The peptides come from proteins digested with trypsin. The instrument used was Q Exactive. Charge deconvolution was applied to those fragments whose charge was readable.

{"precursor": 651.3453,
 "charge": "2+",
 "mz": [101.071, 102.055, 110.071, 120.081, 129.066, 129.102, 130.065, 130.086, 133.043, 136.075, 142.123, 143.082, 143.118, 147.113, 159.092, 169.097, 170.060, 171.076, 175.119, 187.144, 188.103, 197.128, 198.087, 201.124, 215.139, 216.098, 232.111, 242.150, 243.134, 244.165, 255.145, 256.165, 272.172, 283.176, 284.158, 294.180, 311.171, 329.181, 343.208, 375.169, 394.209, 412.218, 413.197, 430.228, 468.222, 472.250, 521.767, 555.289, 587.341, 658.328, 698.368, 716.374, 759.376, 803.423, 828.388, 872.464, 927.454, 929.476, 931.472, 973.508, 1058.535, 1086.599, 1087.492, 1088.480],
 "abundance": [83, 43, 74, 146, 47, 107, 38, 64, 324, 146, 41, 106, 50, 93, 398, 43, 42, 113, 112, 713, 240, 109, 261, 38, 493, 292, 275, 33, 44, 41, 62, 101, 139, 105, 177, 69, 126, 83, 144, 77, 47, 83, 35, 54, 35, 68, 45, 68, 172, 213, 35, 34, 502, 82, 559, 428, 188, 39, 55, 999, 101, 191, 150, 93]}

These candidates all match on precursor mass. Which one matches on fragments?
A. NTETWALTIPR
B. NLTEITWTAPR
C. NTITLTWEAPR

Answer: C (NTITLTWEAPR).

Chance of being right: 99%
Labelled peaks:
- immonium E, 102.055
- immonium W, 159.092
- int AP, 169.097
- y1, 175.119
- int TI-CO, 187.144
- a2, 188.103
- int TI-H2O, 197.128
- b2-H2O, 198.087
- int TI, 215.139
- b2, 216.098
- y2-NH3, 255.145
- y2, 272.172
- b3-H2O, 311.171
- b3, 329.181
- y3, 343.208
- b4-H2O, 412.218
- b4-NH3, 413.197
- b4, 430.228
- y4, 472.250
- y5, 658.328
- y6, 759.376
- y7, 872.464
- y8, 973.508
- y9, 1086.599